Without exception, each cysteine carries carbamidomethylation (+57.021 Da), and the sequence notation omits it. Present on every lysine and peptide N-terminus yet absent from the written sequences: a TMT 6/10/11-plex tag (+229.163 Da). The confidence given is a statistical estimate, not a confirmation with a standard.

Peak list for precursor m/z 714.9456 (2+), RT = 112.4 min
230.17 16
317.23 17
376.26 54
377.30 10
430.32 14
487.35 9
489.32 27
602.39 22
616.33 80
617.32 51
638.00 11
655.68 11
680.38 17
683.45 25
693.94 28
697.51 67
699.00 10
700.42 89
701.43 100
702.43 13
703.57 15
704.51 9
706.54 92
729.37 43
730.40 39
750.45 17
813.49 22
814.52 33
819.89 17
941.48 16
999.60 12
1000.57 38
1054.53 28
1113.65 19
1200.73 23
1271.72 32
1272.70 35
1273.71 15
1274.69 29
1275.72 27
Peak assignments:
- y1 +K, 376.26
- y2 +L, 489.32
- y4 +PN, 700.42
- y5 +L, 813.49
- y7 +GE, 999.60
- b1 +S, 317.23
- b2 +L, 430.32
- b3 +G, 487.35
- b4 +E, 616.33
- b5 +L, 729.37
- y4-NH3, 683.45
- y1 iso1, 377.30
Candidate peptides:
  SLGELPNLK, 99%
Mods: only the fixed ones
Chemical formula: C59[13C]8H115N13[15N]2O18
Theoretical neutral mass: 1427.8754 Da
Precursor error: +0.9 ppm
Intensity explained: 33%
Protein's organism: Homo sapiens
Termini: one end was not made by the enzyme

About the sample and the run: Sample organism: Homo sapiens. Conditions of this sample: run type: fraction series; strain: Jurkat; material: cells; health: T-cell acute lymphoblastic leukemia cell line; time: 4 hours; tmt channels: vehicle (DMSO) x3, ALV1 1 µM, ALV2 1 µM; fraction: 4. Protease: trypsin. Instrument: Orbitrap Fusion Lumos (fragmentation by CID). Fragments were measured at unit resolution, so match them within 0.5 m/z.